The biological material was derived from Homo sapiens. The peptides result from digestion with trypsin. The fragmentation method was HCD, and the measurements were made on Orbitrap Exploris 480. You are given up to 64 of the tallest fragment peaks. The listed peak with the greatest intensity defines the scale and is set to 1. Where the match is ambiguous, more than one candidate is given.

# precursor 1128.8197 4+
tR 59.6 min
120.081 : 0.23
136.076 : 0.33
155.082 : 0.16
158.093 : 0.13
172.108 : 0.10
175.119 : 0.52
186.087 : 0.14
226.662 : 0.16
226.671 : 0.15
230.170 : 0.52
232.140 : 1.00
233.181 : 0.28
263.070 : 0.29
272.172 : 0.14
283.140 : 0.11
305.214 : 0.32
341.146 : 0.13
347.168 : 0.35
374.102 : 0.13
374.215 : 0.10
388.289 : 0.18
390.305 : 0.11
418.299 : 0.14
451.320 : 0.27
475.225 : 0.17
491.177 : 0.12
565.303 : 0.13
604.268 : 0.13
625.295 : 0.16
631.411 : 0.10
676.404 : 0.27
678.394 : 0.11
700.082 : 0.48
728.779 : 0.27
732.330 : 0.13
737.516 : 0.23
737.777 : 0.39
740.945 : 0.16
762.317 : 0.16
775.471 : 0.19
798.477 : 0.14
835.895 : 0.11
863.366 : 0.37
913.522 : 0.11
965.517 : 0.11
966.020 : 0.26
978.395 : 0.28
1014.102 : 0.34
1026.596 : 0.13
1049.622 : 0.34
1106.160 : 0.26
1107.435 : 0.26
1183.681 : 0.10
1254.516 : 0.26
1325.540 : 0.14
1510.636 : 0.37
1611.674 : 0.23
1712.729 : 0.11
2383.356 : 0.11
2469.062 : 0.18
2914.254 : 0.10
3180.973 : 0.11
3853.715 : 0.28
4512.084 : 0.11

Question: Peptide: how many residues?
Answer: 32 residues long.

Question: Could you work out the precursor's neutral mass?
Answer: 4511.250 Da, from (m/z − 1.00728) × 4.

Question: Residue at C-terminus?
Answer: R (arginine).

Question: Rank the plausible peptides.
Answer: {"[+304.2071]-K[+304.2071]LGATK[+304.2071]QEEEALLSEM[+15.9949]DVTGQAFEDMQEQN[+0.9840]GR": "99%"}

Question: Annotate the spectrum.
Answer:
mz,ion
175.12,y1
232.14,y2
347.17,y3
475.23,y4
604.27,y5
732.33,y6
863.37,y7
978.40,y8
1107.44,y9
1254.52,y10
1325.54,y11
1510.64,y13
1611.67,y14
737.52,b1
1014.10,b10++
676.40,b10+++
1049.62,b11++
700.08,b11+++
1106.16,b12++
737.78,b12+++
775.47,b13+++
158.09,y1-NH3
2469.06,y22-NH3
186.09,int GQ
263.07,int M[+15.9949]D
491.18,int EM[+15.9949]DV
120.08,imm(F)
305.21,cleaved tag

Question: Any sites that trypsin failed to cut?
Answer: Missed sites: 2, after K1 and K6.